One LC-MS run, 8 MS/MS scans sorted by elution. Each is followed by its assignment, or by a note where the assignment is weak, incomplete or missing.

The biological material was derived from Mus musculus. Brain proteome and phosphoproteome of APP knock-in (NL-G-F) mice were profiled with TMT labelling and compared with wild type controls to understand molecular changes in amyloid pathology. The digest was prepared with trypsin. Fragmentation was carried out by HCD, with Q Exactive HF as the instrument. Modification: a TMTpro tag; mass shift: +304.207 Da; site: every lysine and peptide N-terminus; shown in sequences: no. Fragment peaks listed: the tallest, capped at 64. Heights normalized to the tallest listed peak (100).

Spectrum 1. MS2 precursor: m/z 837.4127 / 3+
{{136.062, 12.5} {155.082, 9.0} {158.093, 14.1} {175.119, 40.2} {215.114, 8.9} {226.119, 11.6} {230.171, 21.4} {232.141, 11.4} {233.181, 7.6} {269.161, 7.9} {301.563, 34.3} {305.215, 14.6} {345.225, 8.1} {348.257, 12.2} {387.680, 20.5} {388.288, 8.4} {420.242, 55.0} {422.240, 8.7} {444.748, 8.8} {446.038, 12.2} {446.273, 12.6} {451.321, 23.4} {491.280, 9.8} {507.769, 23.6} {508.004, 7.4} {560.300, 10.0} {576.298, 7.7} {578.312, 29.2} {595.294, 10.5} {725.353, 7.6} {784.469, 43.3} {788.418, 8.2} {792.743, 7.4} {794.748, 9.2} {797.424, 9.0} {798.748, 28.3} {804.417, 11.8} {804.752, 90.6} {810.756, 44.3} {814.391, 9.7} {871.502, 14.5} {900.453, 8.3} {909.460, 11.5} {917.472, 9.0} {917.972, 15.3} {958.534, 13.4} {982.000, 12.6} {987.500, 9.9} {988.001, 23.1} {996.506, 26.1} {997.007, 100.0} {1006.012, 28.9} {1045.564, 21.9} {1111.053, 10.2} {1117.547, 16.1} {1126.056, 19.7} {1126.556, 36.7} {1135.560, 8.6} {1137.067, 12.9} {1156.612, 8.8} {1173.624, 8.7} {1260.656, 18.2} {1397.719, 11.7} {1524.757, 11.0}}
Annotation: y1 +R = 175.119, y2 +G = 232.141, y3 +L = 345.225, y4 +T = 446.273, y8 = 784.469, y9 +S = 871.502, y10 +S = 958.534, y11 +S = 1045.564, y12 +Q = 1173.624, y13 +S = 1260.656, y14 +H = 1397.719, b1 +D = 420.242, b2 +A = 491.280, b3 +S = 578.312, b6++ +PGR = 444.748, y1-NH3 = 158.093, y2-NH3 = 215.114, y19-H3PO4++ = 917.472, y21-H3PO4++ = 996.506, b3-H2O = 560.300, b8-H3PO4++ = 507.769, b9-H3PO4++ = 576.298, b14-H3PO4++ = 814.391, prec-H3PO4+++ = 804.417, PGA internal = 226.119, intact tag = 305.215, prec-H3PO4+++ 13C = 804.752, y19-H3PO4++ 13C = 917.972, y21-H3PO4++ 13C = 997.007
Best candidate: DASPGRGS(ph)HSQSSSPGALTLGR isolated at M+1 (confidence 0.99)
PTMs: phosphorylation on S8; Share of listed intensity explained: 56%

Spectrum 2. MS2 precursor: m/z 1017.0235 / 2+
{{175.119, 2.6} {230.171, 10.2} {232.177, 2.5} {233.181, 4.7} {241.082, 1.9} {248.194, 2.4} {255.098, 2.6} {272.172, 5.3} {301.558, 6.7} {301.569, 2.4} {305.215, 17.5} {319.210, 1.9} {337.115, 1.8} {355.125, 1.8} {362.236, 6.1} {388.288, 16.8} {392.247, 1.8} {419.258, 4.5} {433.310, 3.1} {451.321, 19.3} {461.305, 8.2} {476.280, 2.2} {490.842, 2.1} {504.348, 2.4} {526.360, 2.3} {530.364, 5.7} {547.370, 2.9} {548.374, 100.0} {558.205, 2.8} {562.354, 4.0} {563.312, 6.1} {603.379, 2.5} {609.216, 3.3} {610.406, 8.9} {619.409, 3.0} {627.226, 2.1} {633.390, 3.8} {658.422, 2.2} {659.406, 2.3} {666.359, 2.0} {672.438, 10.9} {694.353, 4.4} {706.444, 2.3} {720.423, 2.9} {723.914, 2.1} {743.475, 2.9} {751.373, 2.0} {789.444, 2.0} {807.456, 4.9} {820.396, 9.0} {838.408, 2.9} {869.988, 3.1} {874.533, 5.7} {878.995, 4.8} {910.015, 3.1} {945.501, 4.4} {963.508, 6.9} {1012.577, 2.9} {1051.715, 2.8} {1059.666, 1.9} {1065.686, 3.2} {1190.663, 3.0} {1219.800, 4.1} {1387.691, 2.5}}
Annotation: y1 +K = 451.321, y2 +P = 548.374, b1 +N = 419.258, b2 +G = 476.280, b3 +S = 563.312, b4 +M = 694.353, b5 +G = 751.373, y1-H2O = 433.310, y2-H2O = 530.364, y3-H2O = 658.422, y3-NH3 = 659.406, b6-H3PO4 = 820.396, a4 = 666.359, intact tag = 305.215
Best candidate: NGSMGS(ph)PVNQQPK isolated at M+1 (confidence 0.90)
PTMs: phosphorylation on S6; Share of listed intensity explained: 48%

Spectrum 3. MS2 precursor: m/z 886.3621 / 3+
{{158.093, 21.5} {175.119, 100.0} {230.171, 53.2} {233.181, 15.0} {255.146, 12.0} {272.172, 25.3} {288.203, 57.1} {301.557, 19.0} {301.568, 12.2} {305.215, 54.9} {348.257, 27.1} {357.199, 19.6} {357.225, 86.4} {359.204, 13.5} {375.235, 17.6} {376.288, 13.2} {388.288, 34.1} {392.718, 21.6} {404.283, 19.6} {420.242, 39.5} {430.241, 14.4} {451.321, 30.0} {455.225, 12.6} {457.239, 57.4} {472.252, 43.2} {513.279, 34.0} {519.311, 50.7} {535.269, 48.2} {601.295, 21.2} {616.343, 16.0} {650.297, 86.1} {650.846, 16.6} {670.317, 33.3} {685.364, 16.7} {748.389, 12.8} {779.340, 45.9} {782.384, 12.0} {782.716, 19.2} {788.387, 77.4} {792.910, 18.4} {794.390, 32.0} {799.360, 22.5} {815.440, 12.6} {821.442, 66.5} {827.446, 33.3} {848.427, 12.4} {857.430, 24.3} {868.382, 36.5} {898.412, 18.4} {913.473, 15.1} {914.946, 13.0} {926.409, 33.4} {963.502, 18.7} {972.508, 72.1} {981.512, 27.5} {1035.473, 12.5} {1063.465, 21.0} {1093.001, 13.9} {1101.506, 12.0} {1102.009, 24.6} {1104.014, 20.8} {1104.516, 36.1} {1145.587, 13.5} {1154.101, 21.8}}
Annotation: y1 +R = 175.119, y2 +I = 288.203, b1 +D = 420.242, b2 +D = 535.269, b3 +D = 650.297, b4 +E = 779.340, b5 +F = 926.409, b6 +H = 1063.465, b7++ +K = 748.389, y1-NH3 = 158.093, y3-H3PO4 = 357.225, y4-H3PO4 = 472.252, y5-H3PO4 = 601.295, a5 = 898.412, a6 = 1035.473, intact tag = 305.215
Best candidate: DDDEFHKS(ph)ES(ph)EDS(ph)IR (confidence 0.95)
PTMs: phosphorylation on S8, phosphorylation on S10 and phosphorylation on S13; Mass error: +0.6 ppm; Share of listed intensity explained: 36%

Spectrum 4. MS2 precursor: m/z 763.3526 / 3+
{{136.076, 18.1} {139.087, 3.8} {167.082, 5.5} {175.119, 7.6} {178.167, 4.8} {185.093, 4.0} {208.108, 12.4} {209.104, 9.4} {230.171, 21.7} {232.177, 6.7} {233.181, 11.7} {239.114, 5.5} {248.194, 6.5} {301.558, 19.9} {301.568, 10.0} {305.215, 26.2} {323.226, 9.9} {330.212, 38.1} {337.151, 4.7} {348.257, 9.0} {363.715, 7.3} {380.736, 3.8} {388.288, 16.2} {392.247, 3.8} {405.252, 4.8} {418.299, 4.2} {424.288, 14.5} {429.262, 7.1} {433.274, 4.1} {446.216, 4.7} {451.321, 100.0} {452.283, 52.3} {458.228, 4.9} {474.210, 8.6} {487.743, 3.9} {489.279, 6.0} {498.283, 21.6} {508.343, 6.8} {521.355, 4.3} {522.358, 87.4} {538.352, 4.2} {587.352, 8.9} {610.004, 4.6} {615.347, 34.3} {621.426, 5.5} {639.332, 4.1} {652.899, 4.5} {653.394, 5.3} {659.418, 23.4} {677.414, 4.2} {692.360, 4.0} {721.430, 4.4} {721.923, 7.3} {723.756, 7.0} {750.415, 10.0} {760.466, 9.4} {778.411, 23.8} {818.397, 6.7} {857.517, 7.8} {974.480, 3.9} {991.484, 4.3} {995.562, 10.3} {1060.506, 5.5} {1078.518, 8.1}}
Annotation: y1 +K = 451.321, y2 +A = 522.358, y3 +H = 659.418, y3++ = 330.212, y4 +T = 760.466, y4++ = 380.736, y5 +P = 857.517, y5++ = 429.262, b1 +F = 452.283, b2 +Y = 615.347, b3 +Y = 778.411, b6-H3PO4 = 991.484, b7-H3PO4 = 1078.518, a1 = 424.288, a2 = 587.352, a3 = 750.415, HA internal = 209.104, TH internal = 239.114, immonium Y = 136.076, intact tag = 305.215
Best candidate: FYYSS(ph)GSSS(ph)PTHAK isolated at M+1 (confidence 0.20); or FYYS(ph)SGSSS(ph)PTHAK isolated at M+1 (confidence 0.15); or FYYSSGSS(ph)S(ph)PTHAK isolated at M+1 (confidence 0.15); or FYYSSGS(ph)SS(ph)PTHAK isolated at M+1 (confidence 0.10)
Localization is not certain.

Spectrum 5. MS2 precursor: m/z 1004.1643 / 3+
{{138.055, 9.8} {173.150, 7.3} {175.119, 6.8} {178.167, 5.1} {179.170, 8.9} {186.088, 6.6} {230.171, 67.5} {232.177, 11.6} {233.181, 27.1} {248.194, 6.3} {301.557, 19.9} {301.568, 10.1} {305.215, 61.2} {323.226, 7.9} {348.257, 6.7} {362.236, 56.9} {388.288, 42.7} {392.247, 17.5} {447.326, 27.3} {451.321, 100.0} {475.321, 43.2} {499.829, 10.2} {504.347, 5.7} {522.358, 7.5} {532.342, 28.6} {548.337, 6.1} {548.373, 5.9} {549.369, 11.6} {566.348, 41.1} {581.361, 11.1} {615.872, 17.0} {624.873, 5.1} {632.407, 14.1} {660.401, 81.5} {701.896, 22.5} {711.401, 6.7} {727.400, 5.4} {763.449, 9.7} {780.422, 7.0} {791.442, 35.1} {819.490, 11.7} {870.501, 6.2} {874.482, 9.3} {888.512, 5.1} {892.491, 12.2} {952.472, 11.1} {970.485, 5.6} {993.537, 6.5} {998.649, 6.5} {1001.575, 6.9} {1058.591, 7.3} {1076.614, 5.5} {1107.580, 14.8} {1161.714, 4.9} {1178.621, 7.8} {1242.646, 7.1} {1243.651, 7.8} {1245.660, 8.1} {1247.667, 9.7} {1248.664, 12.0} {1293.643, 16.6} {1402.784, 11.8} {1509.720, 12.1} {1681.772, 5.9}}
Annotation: y1 +K = 451.321, y2 +D = 566.348, y3 +K = 998.649, y3++ = 499.829, y4 +Y = 1161.714, y4++ = 581.361, b1 +G = 362.236, b2 +L = 475.321, b3 +G = 532.342, b4 +Q = 660.401, b5 +M = 791.442, b6 +T = 892.491, b7 +T = 993.537, b8 +N = 1107.580, b9 +A = 1178.621, b10 +D = 1293.643, b12 +TD = 1509.720, b14 +GD = 1681.772, y2-H2O = 548.337, y5-H3PO4++ = 615.872, y7-H3PO4 = 1402.784, y7-H3PO4++ = 701.896, b6-H2O = 874.482, a2 = 447.326, a3 = 504.347, a4 = 632.407, a5 = 763.449, GQ internal = 186.088, YKD internal = 711.401, intact tag = 305.215
Best candidate: GLGQMTTNADTDGDS(ph)YKDK isolated at M+1 (confidence 0.99)
PTMs: phosphorylation on S15; Share of listed intensity explained: 63%

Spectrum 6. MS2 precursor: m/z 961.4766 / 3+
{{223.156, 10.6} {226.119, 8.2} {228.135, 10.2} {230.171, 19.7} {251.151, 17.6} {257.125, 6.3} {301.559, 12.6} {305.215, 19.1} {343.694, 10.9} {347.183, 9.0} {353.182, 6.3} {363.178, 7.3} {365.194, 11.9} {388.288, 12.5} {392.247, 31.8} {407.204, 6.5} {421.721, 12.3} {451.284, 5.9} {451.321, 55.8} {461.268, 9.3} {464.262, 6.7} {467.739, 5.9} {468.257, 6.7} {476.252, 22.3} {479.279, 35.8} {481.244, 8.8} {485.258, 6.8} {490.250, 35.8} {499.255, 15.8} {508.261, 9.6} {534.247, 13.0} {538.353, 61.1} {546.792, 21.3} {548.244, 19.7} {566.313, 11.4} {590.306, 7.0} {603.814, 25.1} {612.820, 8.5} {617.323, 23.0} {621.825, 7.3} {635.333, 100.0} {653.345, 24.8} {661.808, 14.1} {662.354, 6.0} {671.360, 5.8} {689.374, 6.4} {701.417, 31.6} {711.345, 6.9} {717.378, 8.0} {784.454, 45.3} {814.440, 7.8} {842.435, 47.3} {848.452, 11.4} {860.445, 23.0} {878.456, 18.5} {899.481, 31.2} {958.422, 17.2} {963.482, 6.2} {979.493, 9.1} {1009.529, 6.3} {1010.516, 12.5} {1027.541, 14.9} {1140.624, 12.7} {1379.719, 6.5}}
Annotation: y1 +K = 451.321, y2 +S = 538.353, y3 +Y = 701.417, y4 +M(ox) = 848.452, y5 +D = 963.482, b1 +S = 392.247, b2 +S = 479.279, b3 +S = 566.313, b6 +S(ph)PQ = 958.422, b7++ +H = 548.244, b9++ +LN = 661.808, b10++ +V = 711.345, y4-CH4SO = 784.454, y5-CH4SO = 899.481, y6-CH4SO = 1027.541, y7-CH4SO = 1140.624, b2-H2O = 461.268, b4-H3PO4 = 635.333, b6-H3PO4 = 860.445, b7-H3PO4++ = 499.255, b9-H3PO4++ = 612.820, b10-H3PO4++ = 662.354, a2 = 451.284, HL-CO internal = 223.156, PQ internal = 226.119, LN internal = 228.135, HL internal = 251.151, QQ internal = 257.125, PQH internal = 363.178, HLN internal = 365.194, HLNV internal = 464.262, PQHLN internal = 590.306, PQHLNV internal = 689.374, intact tag = 305.215
Best candidate: SSSS(ph)PQHLNVQQLQDM(ox)YSK isolated at M+1 (confidence 0.98)
PTMs: phosphorylation on S4 and oxidation on M16; Share of listed intensity explained: 62%

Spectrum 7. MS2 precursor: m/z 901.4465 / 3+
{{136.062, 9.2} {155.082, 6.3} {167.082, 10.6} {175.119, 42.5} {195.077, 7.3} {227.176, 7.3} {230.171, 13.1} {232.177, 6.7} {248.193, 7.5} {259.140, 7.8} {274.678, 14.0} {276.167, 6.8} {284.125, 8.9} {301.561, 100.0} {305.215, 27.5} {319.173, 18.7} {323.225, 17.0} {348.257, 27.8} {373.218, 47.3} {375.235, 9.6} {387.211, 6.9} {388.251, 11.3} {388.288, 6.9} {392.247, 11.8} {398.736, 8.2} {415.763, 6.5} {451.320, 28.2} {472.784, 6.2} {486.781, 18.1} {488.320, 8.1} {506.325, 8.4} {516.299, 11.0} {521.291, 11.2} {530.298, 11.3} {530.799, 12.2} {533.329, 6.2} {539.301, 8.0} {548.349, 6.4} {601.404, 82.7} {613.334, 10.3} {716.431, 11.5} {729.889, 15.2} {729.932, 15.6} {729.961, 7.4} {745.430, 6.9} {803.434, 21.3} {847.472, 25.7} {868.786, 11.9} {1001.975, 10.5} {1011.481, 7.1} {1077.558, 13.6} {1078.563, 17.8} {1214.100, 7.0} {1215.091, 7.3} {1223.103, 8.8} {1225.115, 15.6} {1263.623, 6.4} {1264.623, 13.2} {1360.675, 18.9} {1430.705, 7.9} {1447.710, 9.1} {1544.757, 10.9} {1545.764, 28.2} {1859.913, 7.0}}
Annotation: y1 +R = 175.119, y2 +T = 276.167, y3 +V = 375.235, y4 +L = 488.320, y5 +L = 601.404, y6 +D = 716.431, y7 +M = 847.472, y9 +TE = 1077.558, y11 +GE = 1263.623, y12 +P = 1360.675, y13 +S = 1447.710, y14 +P = 1544.757, b1 +S = 392.247, b2 +R = 548.349, b2++ = 274.678, y2-NH3 = 259.140, b4-H3PO4 = 745.430, b4-H3PO4++ = 373.218, b6-H3PO4++ = 486.781, b7-H3PO4++ = 530.298, b16-H3PO4++ = 1001.975, PGE internal = 284.125, intact tag = 305.215, b7-H3PO4++ 13C = 530.799, y9 13C = 1078.563, y11 13C = 1264.623, y14 13C = 1545.764
Best candidate: SRQS(ph)LNSPSPGETEMDLLVTR isolated at M+1 (confidence 0.99)
PTMs: phosphorylation on S4; Share of listed intensity explained: 50%

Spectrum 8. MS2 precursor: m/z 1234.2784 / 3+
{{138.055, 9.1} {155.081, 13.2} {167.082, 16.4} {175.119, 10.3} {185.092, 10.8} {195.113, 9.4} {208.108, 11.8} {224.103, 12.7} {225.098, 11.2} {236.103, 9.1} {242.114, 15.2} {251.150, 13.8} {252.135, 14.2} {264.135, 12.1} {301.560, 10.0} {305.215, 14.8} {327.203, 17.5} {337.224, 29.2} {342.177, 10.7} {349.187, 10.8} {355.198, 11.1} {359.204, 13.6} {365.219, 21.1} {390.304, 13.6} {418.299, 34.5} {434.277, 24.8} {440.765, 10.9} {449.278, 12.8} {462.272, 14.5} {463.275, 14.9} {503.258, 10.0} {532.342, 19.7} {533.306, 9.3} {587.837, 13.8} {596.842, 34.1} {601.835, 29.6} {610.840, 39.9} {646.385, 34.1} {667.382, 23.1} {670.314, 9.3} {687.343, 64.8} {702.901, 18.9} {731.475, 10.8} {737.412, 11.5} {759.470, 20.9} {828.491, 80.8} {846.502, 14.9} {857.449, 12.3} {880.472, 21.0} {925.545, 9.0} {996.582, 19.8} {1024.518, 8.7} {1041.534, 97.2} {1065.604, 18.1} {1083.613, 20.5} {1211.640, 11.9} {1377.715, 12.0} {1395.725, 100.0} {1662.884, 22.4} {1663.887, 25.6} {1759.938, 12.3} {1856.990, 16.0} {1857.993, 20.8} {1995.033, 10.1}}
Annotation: y1 +R = 175.119, y3 +PS = 359.204, y5 +GS = 503.258, y5++ = 252.135, y7 +PS = 687.343, y9 +GL = 857.449, y11 +PS = 1041.534, y13 +GL = 1211.640, y15 +PS = 1395.725, y18 +PGL = 1662.884, y19 +P = 1759.938, y19++ = 880.472, y20 +P = 1856.990, b1 +L = 418.299, b2 +N = 532.342, b3 +N = 646.385, b4 +L = 759.470, y3-NH3 = 342.177, y7-NH3 = 670.314, y15-H2O = 1377.715, b5-H3PO4 = 828.491, b6-H3PO4 = 925.545, b7-H3PO4 = 996.582, b8-H3PO4 = 1083.613, b9-H3PO4++ = 610.840, b10-H3PO4++ = 667.382, b11-H3PO4++ = 702.901, a1 = 390.304, a4 = 731.475, PG internal = 155.081, PS-H2O internal = 167.082, PS internal = 185.092, PP internal = 195.113, PSG-H2O internal = 224.103, SH internal = 225.098, PSG internal = 242.114, HL internal = 251.150, PPPG internal = 349.187, GLPS internal = 355.198, PPGL internal = 365.219, PPPGL internal = 462.272, intact tag = 305.215, y18 13C = 1663.887, y20 13C = 1857.993
Best candidate: LNNLS(ph)PASHLASSS(ph)PPPGLPSGLPSGLPSGSPSR isolated at M+1 (confidence 0.60); or LNNLSPAS(ph)HLASSS(ph)PPPGLPSGLPSGLPSGSPSR isolated at M+1 (confidence 0.20); or LNNLS(ph)PASHLASS(ph)SPPPGLPSGLPSGLPSGSPSR isolated at M+1 (confidence 0.05); or LNNLS(ph)PASHLAS(ph)SSPPPGLPSGLPSGLPSGSPSR isolated at M+1 (confidence 0.05)
Localization is not certain.